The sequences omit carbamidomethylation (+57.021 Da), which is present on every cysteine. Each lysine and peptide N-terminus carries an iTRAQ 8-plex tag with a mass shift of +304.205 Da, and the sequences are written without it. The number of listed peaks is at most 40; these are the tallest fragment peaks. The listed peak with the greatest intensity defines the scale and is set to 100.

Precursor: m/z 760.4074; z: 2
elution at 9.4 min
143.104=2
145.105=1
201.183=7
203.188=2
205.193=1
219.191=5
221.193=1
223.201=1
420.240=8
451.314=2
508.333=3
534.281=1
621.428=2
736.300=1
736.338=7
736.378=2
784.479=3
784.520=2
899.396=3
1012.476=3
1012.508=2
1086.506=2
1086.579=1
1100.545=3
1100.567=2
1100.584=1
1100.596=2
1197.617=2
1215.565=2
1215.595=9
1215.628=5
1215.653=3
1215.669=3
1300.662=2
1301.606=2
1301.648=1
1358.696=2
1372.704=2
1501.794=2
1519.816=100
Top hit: DGGSDYLGK - near certain
Modified residues: only the fixed ones | Chemical formula: C52[13C]14H106N16[15N]2O22 | Theoretical neutral mass: 1518.8139 Da | Precursor mass error: -9.0 ppm | Neutral mass: 1518.800 Da | Order not shown by the fragments: S4-D5
Peak assignments: b1 (420.240), y1 (451.314), y2 (508.333), b3 (534.281), y3 (621.428), b5 (736.338), y4 (784.479), b6 (899.396), b7 (1012.476), y8 (1100.584), prec (1519.816)

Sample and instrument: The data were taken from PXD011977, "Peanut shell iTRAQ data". In terms of species, the sample is from Arachis hypogaea. Sample conditions: run type: fraction series; material: shell; extract: high-pH reversed-phase peptide fraction; itraq channels: mixed treatment conditions. Proteins were proteolysed with trypsin. Instrument of acquisition: TripleTOF 5600.